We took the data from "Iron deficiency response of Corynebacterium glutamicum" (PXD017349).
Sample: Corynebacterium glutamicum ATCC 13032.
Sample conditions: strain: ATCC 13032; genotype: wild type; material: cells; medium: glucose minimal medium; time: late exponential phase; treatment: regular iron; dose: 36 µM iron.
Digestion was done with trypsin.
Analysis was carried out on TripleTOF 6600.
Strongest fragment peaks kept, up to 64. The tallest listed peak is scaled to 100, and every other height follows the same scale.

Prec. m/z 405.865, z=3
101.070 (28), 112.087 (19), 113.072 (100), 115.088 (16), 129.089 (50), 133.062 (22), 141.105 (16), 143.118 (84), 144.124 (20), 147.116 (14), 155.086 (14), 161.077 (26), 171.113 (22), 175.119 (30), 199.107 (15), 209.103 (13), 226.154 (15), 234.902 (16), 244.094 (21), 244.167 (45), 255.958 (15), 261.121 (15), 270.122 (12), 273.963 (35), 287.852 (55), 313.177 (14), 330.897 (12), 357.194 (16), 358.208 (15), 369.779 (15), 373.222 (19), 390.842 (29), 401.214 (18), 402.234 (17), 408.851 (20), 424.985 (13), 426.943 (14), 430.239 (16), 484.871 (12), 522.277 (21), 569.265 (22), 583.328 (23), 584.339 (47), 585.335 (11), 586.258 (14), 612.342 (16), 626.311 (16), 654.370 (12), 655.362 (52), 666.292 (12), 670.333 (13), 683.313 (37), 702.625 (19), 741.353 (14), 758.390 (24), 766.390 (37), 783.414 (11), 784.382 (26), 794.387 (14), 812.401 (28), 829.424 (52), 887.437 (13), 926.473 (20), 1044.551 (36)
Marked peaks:
829.424 → y7
244.167 → y2
812.401 → y7-NH3
161.077 → a2
758.390 → y6
926.473 → y8
112.087 → imm R-NH3
358.208 → y3
741.353 → y6-NH3
Likeliest peptide: GMTPAERDNPK (confidence 90%)
Modified residues: none | Chemical formula: C49H82N16O18S | Monoisotopic mass: 1214.5714 Da | Share of listed intensity explained: 16% | Bond coverage: 5 of 10 | Source protein: Signal recognition particle protein (ffh, Q8NNW9) | Taxon: Corynebacterium glutamicum | Residues the ladder does not order: G1-T3, E6-D8, P10-K11